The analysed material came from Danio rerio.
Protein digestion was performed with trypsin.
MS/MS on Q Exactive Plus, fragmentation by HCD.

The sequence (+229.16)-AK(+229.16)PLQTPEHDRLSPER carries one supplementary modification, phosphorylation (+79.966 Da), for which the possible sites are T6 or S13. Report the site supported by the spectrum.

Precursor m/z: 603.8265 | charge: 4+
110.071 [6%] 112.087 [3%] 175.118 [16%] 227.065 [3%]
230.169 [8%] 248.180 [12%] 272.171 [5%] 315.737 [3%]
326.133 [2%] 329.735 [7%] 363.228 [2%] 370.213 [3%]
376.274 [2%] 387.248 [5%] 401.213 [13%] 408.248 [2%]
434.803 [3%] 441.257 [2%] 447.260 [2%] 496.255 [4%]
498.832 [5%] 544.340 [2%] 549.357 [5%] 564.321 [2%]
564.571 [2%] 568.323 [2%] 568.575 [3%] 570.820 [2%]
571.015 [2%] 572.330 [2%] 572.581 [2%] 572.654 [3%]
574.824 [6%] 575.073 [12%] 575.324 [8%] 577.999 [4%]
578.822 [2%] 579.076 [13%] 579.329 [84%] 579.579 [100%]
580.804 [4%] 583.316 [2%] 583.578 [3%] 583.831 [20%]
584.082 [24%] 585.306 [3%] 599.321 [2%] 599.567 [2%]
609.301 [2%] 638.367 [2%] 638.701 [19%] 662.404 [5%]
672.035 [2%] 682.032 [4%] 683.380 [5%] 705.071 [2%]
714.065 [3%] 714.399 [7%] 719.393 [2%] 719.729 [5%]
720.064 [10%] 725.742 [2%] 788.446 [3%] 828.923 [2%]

The modification is assigned to S13: (+229.16)-AK(+229.16)PLQTPEHDRLS(+79.97)PER. When tested against b6 2+ at 549.357, b11 3+ at 577.999 and b8 2+ at 662.404, the placement at S13 holds and the placement at T6 does not.

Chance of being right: 0.99
Identified fragments: imm(H) = 110.071, imm(R-NH3) = 112.087, y1 = 175.118, cleaved tag = 230.169, b2 2+ = 329.735, y6-H3PO4 2+ = 370.213, y3 = 401.213, b4 2+ = 434.803, y8-H3PO4 2+ = 496.255, b5 2+ = 498.832, b6 2+ = 549.357, b11 3+ = 577.999, precursor-H3PO4 4+ = 579.329, precursor-H3PO4 4+ iso1 = 579.579, y5-H3PO4 = 583.316, precursor-H2O 4+ = 599.321, precursor-NH3 4+ = 599.567, y10-H3PO4 2+ = 609.301, b8 2+ = 662.404, b10 2+ = 788.446, y14-H3PO4 2+ = 828.923